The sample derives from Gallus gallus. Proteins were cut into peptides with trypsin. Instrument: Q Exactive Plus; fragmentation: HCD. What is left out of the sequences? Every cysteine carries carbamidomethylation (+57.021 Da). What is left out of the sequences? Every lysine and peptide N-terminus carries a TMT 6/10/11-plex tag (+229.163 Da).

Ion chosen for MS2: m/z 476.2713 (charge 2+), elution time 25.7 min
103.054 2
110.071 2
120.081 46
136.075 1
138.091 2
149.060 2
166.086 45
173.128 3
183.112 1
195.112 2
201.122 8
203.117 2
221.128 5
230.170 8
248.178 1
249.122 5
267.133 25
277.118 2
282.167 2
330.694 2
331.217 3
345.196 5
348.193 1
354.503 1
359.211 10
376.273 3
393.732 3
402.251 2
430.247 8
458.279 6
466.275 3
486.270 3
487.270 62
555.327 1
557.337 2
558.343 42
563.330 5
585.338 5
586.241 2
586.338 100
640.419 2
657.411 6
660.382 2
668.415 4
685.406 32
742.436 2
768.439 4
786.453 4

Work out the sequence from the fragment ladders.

Neutral precursor mass: 950.528 Da, from m/z 476.2713 at charge 2+.

For the b series, read from the N-terminus and start from a proton (1.007):
b1 359.211: +358.204 = E with the terminal +229.16
b2 430.247: +71.036 = A
b3 487.270: +57.023 = G
b4 586.338: +99.068 = V
b5 685.406: +99.068 = V
b6 786.453: +101.047 = T
Whole peptide (MH+, less water) minus the last b ion: 147.07 = F

The match is EAGVVTF (calculated mass 950.528 Da).

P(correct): 99%
Fragment annotation:
586.338	b4
487.270	b3
120.081	imm F
166.086	y1
558.343	a4
685.406	b5
267.133	y2
359.211	b1
230.170	tag ion
430.247	b2
201.122	int VT
657.411	a5
249.122	y2-H2O
768.439	b6-H2O
786.453	b6
331.217	a1
173.128	int VT-CO
402.251	a2
348.193	y3-H2O
183.112	int VT-H2O